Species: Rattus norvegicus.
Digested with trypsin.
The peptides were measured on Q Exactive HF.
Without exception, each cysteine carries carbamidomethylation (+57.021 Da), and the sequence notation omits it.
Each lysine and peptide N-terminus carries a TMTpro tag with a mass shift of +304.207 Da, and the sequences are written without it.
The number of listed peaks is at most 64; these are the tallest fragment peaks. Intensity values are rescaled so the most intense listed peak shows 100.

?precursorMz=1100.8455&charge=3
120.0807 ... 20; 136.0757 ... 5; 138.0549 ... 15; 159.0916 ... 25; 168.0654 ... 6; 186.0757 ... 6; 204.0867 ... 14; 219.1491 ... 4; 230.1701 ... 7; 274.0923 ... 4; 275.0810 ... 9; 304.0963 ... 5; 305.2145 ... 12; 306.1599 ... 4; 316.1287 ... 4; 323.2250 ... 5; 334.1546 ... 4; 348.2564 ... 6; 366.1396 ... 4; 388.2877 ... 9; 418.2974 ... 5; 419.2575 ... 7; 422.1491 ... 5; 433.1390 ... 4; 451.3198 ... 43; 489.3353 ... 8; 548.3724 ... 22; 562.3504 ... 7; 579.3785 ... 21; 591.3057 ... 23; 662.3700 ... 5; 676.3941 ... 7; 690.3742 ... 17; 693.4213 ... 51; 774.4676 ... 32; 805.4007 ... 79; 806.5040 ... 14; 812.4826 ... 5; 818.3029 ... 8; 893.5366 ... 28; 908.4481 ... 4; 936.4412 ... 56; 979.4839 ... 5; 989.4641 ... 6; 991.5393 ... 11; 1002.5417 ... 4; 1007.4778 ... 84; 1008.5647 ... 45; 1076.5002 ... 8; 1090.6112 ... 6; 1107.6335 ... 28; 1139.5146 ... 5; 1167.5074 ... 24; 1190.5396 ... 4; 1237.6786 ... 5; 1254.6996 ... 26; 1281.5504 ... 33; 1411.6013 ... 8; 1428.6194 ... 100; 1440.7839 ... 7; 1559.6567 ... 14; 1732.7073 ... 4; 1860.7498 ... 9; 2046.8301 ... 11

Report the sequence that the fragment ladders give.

Converting the precursor at m/z 1100.8455 (3+) to neutral mass gives 3299.515 Da.

y fragments, read from the C-terminus, starting with one water and one proton (19.018):
y1 451.3198: +432.3020 = K(+304.21)
y2 579.3785: +128.0587 = Q
y3 693.4213: +114.0428 = N
y4 806.5040: +113.0827 = L/I
y5 893.5366: +87.0326 = S
y6 1008.5647: +115.0281 = D
y7 1107.6335: +99.0688 = V
y8 1254.6996: +147.0661 = F
y9 1440.7839: +186.0843 = W
Mass difference, last y ion to MH+: 1859.74 = a stretch that the mass alone does not identify

b ladder (N-terminus first), start = proton (1.007):
b1 419.2575: +418.2502 = N with the terminal +304.21
b3 591.3057: +172.0482 = maybe D + G; order not shown
b4 690.3742: +99.0685 = V
b5 805.4007: +115.0265 = D
b6 936.4412: +131.0405 = M
b7 1007.4778: +71.0366 = A
b8 1167.5074: +160.0296 = C(+57.02)
b9 1281.5504: +114.0430 = N
b10 1428.6194: +147.0690 = F
b11 1559.6567: +131.0373 = M
b(n) 1860.7498: +301.0931 = maybe D + W; order not shown
b(n) 2046.8301: +186.0803 = W

From these steps alone: N<172.0482>VDMACNFM<301.0931>WFVDSLNQK. Each L may be isoleucine.

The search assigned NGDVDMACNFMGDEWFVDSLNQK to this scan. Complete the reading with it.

- GD: calculated 172.048, observed 172.0482
- GDE: calculated 301.091, observed 301.0931
Total: 3299.518 Da calculated, 3299.515 Da from the precursor.

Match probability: 99%
Peak annotations: 120.0807: imm(F) | 159.0916: imm(W) | 275.0810: internal CN | 304.0963: internal MGD | 305.2145: whole tag | 306.1599: internal WF-CO | 316.1287: internal EW | 334.1546: internal WF | 419.2575: b1 | 422.1491: internal CNF | 433.1390: internal MGDE | 451.3198: y1 | 562.3504: y2-NH3 | 579.3785: y2 | 591.3057: b3 | 676.3941: y3-NH3 | 690.3742: b4 | 693.4213: y3 | 805.4007: b5 | 806.5040: y4 | 893.5366: y5 | 908.4481: a6 | 936.4412: b6 | 979.4839: a7 | 989.4641: b7-H2O | 991.5393: y6-NH3 | 1007.4778: b7 | 1008.5647: y6 | 1090.6112: y7-NH3 | 1107.6335: y7 | 1139.5146: a8 | 1167.5074: b8 | 1237.6786: y8-NH3 | 1254.6996: y8 | 1281.5504: b9 | 1411.6013: b10-NH3 | 1428.6194: b10 | 1440.7839: y9 | 1559.6567: b11 | 1860.7498: b14 | 2046.8301: b15